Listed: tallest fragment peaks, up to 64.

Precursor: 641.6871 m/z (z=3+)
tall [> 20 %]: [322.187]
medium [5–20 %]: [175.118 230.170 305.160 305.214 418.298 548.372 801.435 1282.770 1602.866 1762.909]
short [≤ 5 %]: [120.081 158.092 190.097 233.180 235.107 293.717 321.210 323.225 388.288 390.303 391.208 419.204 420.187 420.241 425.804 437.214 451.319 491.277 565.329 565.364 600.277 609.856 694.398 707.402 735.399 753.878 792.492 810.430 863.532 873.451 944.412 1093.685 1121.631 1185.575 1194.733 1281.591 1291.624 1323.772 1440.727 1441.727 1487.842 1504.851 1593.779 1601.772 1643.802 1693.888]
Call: (tmtpro)-LK(tmtpro)ENTEYN(deam)FR, 0.99
Modifications: a TMTpro tag on the N-terminus, a TMTpro tag on K2 and deamidation on N8
Elemental formula: C74[13C]14H137N17[15N]4O26
Explained intensity: 58%
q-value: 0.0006
Neutral mass: 1922.039 Da
Assignments: F immonium = 120.081, y1-NH3 = 158.092, y1 = 175.118, y2-NH3 = 305.160, whole tag = 305.214, y2 = 322.187, a1 = 390.303, b1 = 418.298, y3-H2O = 419.204, y3-NH3 = 420.187, b2^2+ = 425.804, y3 = 437.214, y4 = 600.277, b8^2+ = 801.435, y7 = 944.412, b4 = 1093.685, b5 = 1194.733, b6 = 1323.772

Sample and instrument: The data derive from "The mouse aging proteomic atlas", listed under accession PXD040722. The sample was obtained from Mus musculus. Recorded for this sample: strain: C57BL/6J; genotype: wild type; mixed in run: ages 6, 15, 24 and 30 months. The protease here was trypsin. Acquired on Orbitrap Fusion Lumos.